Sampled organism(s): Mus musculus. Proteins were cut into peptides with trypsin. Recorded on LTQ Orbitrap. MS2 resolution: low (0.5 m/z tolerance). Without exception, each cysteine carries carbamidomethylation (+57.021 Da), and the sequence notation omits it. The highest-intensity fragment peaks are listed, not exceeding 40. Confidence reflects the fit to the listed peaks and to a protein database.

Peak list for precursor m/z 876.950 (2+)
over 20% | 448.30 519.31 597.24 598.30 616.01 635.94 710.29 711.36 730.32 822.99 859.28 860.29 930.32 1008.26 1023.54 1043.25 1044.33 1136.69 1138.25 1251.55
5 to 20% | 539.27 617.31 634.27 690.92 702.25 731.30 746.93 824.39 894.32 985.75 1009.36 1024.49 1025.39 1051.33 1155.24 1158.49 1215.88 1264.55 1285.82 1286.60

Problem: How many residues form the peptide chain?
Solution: Length: 15 residues.

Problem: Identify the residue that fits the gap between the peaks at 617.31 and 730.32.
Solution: The residue mass of leucine or isoleucine (L/I) is 113.08, which matches the gap of 113.01.

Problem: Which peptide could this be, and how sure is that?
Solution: ACQEQIEALLESSLR[Label:13C(6)] [99%]

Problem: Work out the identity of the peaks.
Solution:
859.28 → b7
597.24 → y5
710.29 → y6
1023.54 → y9
1136.69 → y10
930.32 → b8
730.32 → b6
860.29 → b7 iso1
1024.49 → y9 iso1
702.25 → a6
1264.55 → y11
894.32 → y8
617.31 → b5
731.30 → b6 iso1

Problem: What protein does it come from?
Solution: G1/S-specific cyclin-D1 (Ccnd1, P25322), residues 246 to 260.

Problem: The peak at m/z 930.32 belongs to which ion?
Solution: The ion observed at m/z 930.32 is b8. It represents the first 8 residues (ACQEQIEA), charge 1+.

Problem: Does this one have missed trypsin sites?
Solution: Zero.